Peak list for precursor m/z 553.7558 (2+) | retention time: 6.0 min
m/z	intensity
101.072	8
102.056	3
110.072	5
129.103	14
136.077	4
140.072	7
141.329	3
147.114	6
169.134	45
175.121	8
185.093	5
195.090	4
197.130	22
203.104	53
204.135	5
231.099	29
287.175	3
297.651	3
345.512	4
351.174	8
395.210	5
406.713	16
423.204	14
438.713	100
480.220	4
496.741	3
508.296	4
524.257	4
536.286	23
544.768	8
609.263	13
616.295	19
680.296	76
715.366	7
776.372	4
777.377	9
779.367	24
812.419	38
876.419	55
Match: TEPVAEEM[Oxidation]GK
Match confidence: 99%
Other possibilities: none in contention
Modified residues: oxidation on M8
Precursor mass error: +0.8 ppm
Bond coverage: 8 of 9
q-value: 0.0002
From protein: Dihydrolipoyl dehydrogenase (DEACI_0206, A0A8S0Y4F7)
Species: Acididesulfobacillus acetoxydans
Fragment matches:
  438.71 y8++
  680.30 y6
  876.42 y8
  203.10 a2
  169.13 int(PV-CO)
  812.42 y8-CH4SO
  231.10 b2
  779.37 y7
  197.13 int(PV)
  616.30 y6-CH4SO
  406.71 y8-CH4SO++
  129.10 y1-H2O
  609.26 y5
  351.17 y3
  715.37 y7-CH4SO
  147.11 y1
  204.14 y2
  480.22 y4
  102.06 imm E
  287.18 y3-CH4SO

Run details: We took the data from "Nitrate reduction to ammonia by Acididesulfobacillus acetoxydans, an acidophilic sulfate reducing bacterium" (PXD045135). Origin (species): Acididesulfobacillus acetoxydans. Sample details: strain: DSM 29876; material: cells; medium: anoxic basal medium with glycerol and yeast extract; time: mid-exponential phase; treatment: nitrate as electron acceptor (20 mM nitrate). The proteins had been digested by trypsin. Mass spectrometer: Orbitrap Exploris 480. Fragmentation method: HCD.